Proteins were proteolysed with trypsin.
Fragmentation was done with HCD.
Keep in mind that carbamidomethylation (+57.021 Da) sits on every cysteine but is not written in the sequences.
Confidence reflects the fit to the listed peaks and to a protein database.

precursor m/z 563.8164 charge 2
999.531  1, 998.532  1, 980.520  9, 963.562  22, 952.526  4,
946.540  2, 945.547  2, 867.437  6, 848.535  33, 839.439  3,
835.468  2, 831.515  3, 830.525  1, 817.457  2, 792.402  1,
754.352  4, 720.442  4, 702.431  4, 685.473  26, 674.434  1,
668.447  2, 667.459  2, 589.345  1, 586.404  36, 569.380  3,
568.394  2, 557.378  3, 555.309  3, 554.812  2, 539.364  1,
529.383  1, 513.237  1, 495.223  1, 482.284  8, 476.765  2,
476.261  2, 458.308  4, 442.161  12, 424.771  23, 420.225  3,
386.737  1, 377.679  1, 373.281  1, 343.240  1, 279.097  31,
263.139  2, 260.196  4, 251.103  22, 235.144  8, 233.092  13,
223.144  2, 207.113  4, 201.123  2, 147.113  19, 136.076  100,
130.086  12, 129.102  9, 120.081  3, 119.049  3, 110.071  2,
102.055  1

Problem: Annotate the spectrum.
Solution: 147.113 [y1+], 260.196 [y2+], 373.281 [y3+], 529.383 [y4+], 586.404 [y5+], 685.473 [y6+], 343.240 [y6++], 848.535 [y7+], 424.771 [y7++], 963.562 [y8+], 482.284 [y8++], 279.097 [b2+], 442.161 [b3+], 754.352 [b6+], 377.679 [b6++], 867.437 [b7+], 980.520 [b8+], 129.102 [y1-H2O+], 130.086 [y1-NH3+], 569.380 [y5-NH3+], 668.447 [y6-NH3+], 831.515 [y7-NH3+], 945.547 [y8-H2O+], 946.540 [y8-NH3+], 251.103 [a2+], 839.439 [a7+], 952.526 [a8+], 554.812 [p-H2O++], 555.309 [p-NH3++], 235.144 [YV-CO internal], 263.139 [YV internal], 476.261 [YVGR internal], 136.076 [imm(Y)]

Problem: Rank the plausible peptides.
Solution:
1. YDYVGRLLK (confidence 99%)

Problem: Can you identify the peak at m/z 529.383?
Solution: Ion y4+ is the peak at m/z 529.383: the last 4 residues (RLLK), charge 1+.